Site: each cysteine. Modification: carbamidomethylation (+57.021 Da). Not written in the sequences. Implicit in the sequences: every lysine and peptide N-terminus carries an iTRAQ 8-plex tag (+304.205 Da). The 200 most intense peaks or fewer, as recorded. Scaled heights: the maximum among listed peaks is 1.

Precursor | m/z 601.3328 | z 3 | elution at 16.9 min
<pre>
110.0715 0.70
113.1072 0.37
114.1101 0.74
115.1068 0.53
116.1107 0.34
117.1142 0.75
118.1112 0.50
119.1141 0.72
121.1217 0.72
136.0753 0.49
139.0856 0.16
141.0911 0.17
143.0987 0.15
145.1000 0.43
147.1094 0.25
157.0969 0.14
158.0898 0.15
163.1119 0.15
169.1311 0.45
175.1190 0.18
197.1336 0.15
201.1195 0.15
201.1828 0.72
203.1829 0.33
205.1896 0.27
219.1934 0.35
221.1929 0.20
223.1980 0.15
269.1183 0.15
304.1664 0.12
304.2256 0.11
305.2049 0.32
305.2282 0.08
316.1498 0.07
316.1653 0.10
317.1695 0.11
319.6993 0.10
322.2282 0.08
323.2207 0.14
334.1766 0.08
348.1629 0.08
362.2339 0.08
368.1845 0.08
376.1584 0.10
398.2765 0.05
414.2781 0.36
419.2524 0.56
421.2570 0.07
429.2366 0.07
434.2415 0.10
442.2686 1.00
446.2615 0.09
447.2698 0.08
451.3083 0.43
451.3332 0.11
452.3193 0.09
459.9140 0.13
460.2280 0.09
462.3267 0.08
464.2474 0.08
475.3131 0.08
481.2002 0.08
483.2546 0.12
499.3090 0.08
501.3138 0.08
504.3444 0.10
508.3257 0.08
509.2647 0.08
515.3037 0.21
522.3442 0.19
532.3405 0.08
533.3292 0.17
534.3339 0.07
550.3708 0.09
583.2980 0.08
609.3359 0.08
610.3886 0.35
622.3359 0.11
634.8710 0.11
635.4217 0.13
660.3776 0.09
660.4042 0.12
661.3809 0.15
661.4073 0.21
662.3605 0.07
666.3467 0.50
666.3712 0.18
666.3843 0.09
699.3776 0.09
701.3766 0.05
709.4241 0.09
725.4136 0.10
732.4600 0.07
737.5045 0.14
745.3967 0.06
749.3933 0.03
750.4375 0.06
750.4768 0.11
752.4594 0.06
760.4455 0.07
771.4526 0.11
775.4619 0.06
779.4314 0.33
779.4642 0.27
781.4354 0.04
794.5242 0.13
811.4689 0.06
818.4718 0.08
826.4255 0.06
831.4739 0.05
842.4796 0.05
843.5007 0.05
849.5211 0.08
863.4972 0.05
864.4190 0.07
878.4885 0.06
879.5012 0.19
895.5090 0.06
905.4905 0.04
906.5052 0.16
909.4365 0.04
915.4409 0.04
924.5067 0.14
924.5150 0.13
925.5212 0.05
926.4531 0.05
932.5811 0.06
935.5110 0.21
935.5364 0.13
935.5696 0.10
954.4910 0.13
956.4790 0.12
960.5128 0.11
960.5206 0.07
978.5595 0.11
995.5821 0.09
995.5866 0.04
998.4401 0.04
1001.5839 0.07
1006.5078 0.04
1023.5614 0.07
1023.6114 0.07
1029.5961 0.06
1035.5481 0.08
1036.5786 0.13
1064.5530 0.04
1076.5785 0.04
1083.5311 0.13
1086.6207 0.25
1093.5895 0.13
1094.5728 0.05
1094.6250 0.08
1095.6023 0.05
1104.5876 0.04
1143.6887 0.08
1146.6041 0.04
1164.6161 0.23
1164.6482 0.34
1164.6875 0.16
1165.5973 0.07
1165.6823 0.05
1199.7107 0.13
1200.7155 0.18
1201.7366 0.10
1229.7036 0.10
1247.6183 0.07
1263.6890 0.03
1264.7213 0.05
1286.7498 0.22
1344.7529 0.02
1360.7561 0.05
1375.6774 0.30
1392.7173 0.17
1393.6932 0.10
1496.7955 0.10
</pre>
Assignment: HPVAGTGVIGYIGTR
Match confidence: 0.99
Precursor mass error: -21.5 ppm
Share of listed intensity explained: 39%
Order taken from the database: I12-T14
Fragment matches: imm. H at 110.0715, reporter ion at 113.1072, reporter ion at 114.1101, reporter ion at 115.1068, reporter ion at 116.1107, reporter ion at 117.1142, reporter ion at 118.1112, reporter ion at 119.1141, reporter ion at 121.1217, imm. Y at 136.0753, y1-NH3 at 158.0898, y1 at 175.1190, y3-NH3 at 316.1653, b3(2+) at 319.6993, int. IGY at 334.1766, a1 at 414.2781, y4-NH3 at 429.2366, b6(2+) at 434.2415, b1 at 442.2686, y4 at 446.2615, int. PVAGTG at 483.2546, y5 at 609.3359, a3 at 610.3886, y6 at 666.3467, b4 at 709.4241, y7 at 779.4314, y8 at 878.4885, b7-H2O at 906.5052, b7 at 924.5150, b7+i at 925.5212, y9 at 935.5364, a8 at 995.5866, b8 at 1023.5614, y10 at 1036.5786, y11-NH3 at 1076.5785, y11 at 1093.5895, y12-H2O at 1146.6041, y12 at 1164.6482, y13 at 1263.6890, y14 at 1360.7561

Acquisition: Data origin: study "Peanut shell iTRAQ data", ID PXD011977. Organism of origin: Arachis hypogaea. The sample: run type: fraction series; material: shell; extract: high-pH reversed-phase peptide fraction; itraq channels: mixed treatment conditions. The protein sample was treated with trypsin for digestion. The measurements were made on TripleTOF 5600.